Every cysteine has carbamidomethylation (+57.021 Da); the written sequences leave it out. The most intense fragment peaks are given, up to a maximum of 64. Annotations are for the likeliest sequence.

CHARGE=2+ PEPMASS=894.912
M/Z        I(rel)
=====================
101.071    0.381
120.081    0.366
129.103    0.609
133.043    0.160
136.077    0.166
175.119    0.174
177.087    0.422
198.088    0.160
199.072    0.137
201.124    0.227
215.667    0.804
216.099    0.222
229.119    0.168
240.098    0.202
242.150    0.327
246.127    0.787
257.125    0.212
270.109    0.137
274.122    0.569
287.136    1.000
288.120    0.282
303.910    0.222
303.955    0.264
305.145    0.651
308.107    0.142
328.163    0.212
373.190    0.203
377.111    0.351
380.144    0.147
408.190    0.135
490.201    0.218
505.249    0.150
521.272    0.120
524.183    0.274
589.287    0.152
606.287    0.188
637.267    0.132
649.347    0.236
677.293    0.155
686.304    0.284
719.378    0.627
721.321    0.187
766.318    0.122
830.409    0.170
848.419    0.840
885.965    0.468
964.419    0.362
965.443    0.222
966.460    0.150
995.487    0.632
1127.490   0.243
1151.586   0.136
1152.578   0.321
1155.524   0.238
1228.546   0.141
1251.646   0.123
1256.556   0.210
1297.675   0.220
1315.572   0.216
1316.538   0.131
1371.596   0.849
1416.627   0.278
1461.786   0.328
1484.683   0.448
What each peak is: 177.09 y2 +SA | 305.15 y3 +Q | 505.25 b5 | 606.29 b6 +T | 719.38 b7 +L | 848.42 b8 +E | 995.49 b9 +F | 1155.52 b10 +C | 1256.56 b11 +T | 1371.60 b12 +D | 686.30 b12^2+ | 1484.68 b13 +I | 287.14 y3-H2O | 288.12 y3-NH3 | 830.41 b8-H2O | 677.29 b12-H2O^2+ | 377.11 CTD internal | 490.20 CTDI internal | 524.18 FCTD internal | 101.07 imm. Q | 120.08 imm. F | 133.04 imm. C(cam)
Putative peptide: KMSGTTLEFCTDIQSA [99%]
Mods: only the fixed ones; Elemental formula: C74H121N19O28S2; Backbone bonds with an ion: 10 of 15; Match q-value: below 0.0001; Organism: Mus musculus; Precursor neutral mass: 1787.809 Da; Order not fixed by the main ion series: K1-T5, S15-A16

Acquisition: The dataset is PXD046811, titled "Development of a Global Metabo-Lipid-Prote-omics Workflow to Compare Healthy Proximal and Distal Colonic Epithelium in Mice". The biological source of the sample is Mus musculus. Sample details: genotype: wild type; health: healthy. The peptides result from digestion with trypsin. Instrument and fragmentation method: Q Exactive HF-X, HCD.